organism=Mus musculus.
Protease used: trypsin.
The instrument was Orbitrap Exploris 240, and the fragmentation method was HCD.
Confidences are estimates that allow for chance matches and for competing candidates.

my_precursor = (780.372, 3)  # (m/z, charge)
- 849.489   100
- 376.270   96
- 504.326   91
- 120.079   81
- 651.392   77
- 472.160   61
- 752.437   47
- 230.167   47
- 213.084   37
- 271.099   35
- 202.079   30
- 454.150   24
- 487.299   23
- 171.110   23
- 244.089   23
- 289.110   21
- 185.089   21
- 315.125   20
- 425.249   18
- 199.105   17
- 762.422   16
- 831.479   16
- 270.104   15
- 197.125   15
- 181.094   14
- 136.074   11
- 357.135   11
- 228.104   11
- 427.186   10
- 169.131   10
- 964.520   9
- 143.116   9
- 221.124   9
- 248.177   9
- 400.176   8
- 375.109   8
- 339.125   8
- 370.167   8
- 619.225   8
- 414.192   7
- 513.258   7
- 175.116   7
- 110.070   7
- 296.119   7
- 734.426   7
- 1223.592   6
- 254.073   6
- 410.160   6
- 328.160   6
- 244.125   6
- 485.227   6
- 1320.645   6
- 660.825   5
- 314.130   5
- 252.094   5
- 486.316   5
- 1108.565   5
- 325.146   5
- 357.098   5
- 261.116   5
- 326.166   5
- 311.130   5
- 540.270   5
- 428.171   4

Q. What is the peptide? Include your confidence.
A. SNSVGIQDAFPDGSDPTFQK(tmt)
Estimated probability: 0.99

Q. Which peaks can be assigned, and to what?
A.
120.08 → imm. F
143.12 → internal-GI-CO
171.11 → internal-GI
181.09 → internal-PT-H2O
185.09 → internal-PD-CO
199.11 → internal-PT
202.08 → b2
213.08 → internal-PD
230.17 → cleaved tag
244.09 → internal-QD
244.13 → internal-SVG
261.12 → a3
270.10 → internal-PDG
271.10 → b3-H2O
289.11 → b3
296.12 → internal-DPT-H2O
314.13 → internal-DPT
315.13 → internal-QDA
357.14 → internal-PDGS
370.17 → b4-H2O
375.11 → internal-DGSD
376.27 → y1
414.19 → internal-GIQD
425.25 → y5^2
427.19 → b5-H2O
428.17 → b5-NH3
472.16 → internal-PDGSD
486.32 → y2-H2O
487.30 → y2-NH3
504.33 → y2
540.27 → b6-H2O
651.39 → y3
660.83 → y10^2
734.43 → y4-H2O
752.44 → y4
831.48 → y5-H2O
849.49 → y5
964.52 → y6
1108.57 → y8
1223.59 → y9
1320.65 → y10

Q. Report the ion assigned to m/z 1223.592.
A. The ion at m/z 1223.592 is y9, corresponding to the last 9 residues (DGSDPTFQK), charge 1+.

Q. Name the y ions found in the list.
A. y1, y2, y3, y4, y5, y6, y8, y9 and y10.

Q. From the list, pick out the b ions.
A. b2 and b3.

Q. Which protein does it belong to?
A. AT-rich interactive domain-containing protein 1A (Arid1a, A2BH40), residues 1183 to 1202.